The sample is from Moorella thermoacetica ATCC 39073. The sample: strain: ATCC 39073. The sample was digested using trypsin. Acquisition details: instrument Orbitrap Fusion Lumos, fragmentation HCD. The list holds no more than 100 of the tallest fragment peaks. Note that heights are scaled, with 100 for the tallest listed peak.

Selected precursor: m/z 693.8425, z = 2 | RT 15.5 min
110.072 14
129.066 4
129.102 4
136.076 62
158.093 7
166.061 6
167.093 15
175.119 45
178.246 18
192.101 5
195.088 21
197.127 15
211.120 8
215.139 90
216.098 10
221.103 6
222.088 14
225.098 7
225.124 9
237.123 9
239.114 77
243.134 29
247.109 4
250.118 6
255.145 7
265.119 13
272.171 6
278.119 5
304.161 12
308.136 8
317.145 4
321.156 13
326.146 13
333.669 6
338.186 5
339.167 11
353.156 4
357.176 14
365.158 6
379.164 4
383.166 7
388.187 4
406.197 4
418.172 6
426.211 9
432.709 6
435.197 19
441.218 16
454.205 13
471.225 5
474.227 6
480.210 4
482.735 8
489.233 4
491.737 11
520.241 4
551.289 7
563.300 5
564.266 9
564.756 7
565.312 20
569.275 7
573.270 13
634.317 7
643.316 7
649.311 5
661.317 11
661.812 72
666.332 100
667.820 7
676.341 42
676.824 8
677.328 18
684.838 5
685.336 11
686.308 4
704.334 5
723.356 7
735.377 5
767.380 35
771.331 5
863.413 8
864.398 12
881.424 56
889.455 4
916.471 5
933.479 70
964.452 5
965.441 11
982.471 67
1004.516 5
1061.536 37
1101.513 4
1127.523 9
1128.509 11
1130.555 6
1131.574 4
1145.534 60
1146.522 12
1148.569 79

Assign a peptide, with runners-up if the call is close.
1. THSGAPTATGAYPR: 99%

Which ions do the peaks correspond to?
175.119 (y1 +R), 272.171 (y2 +P), 563.300 (y5 +GAY), 735.377 (y7 +AT), 933.479 (y9 +PT), 1004.516 (y10 +A), 1061.536 (y11 +G), 1148.569 (y12 +S), 643.316 (y13(2+) +H), 239.114 (b2 +TH), 326.146 (b3 +S), 383.166 (b4 +G), 454.205 (b5 +A), 158.093 (y1-17), 255.145 (y2-17), 1130.555 (y12-18), 634.317 (y13-18(2+)), 221.103 (b2-18), 308.136 (b3-18), 365.158 (b4-18), 211.120 (a2), 426.211 (a5), 684.838 (precursor-18(2+)), 685.336 (precursor-17(2+)), 216.098 (int. SGA), 353.156 (int. HSGA), 110.072 (imm. H), 136.076 (imm. Y)

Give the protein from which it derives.
G5 domain-containing protein (Moth_0051, Q2RME9), residues 219 to 232 (shared; other genes: 2).

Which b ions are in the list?
b2, b3, b4 and b5.

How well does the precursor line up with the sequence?
The calculated m/z is 693.8417, so the error is +1.2 ppm.